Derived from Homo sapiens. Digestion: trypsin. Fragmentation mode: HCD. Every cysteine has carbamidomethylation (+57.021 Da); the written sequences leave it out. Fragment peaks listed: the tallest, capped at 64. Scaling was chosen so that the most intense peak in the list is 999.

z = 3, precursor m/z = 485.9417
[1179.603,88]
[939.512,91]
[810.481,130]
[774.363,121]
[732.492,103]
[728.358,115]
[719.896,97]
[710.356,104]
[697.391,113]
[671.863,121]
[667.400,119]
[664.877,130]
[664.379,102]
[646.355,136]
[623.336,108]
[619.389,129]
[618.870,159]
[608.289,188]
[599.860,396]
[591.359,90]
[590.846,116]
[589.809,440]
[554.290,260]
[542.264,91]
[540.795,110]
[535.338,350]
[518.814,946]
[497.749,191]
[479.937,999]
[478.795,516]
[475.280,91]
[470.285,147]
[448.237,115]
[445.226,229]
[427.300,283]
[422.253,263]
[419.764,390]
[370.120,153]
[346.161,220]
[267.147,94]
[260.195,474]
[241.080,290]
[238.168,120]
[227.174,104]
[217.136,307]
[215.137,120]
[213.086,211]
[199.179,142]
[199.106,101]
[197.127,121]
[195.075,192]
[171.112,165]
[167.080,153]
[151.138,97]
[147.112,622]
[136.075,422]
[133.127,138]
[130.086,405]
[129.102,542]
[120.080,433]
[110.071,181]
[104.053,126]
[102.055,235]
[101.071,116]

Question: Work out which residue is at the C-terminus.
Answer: Lysine, K.

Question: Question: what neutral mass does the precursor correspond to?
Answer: It is 1454.803 Da, since (m/z − 1.00728) × 3 gives that value.

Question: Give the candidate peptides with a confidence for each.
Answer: QEELLRENLALK 99%

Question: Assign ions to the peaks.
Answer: [(479.937, "precursor-H2O^3"), (147.112, "y1"), (129.102, "y1-H2O"), (478.795, "y8^2"), (260.195, "y2"), (589.809, "b10-H2O^2"), (130.086, "y1-NH3"), (599.860, "y10^2"), (535.338, "y9^2"), (241.080, "b2-NH3"), (422.253, "y7^2"), (554.290, "b9-H2O^2"), (102.055, "imm. E"), (497.749, "b8-H2O^2"), (370.120, "b3-NH3"), (470.285, "y8-NH3^2"), (199.179, "int(LL-CO)"), (646.355, "b11-H2O^2"), (664.877, "y11^2 M+1"), (101.071, "a1"), (227.174, "int(LL)"), (664.379, "y11^2"), (1179.603, "b10-NH3")]

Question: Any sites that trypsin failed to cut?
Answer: It contains 1, located after R6.

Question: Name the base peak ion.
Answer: m/z 479.937 represents precursor-H2O^3, namely the whole peptide after loss of water.

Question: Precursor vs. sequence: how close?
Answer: Calculation gives m/z 485.9437, hence an error of -4.1 ppm.

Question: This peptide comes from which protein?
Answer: Coiled-coil domain-containing protein 85B (CCDC85B, Q15834), residues 127 to 138.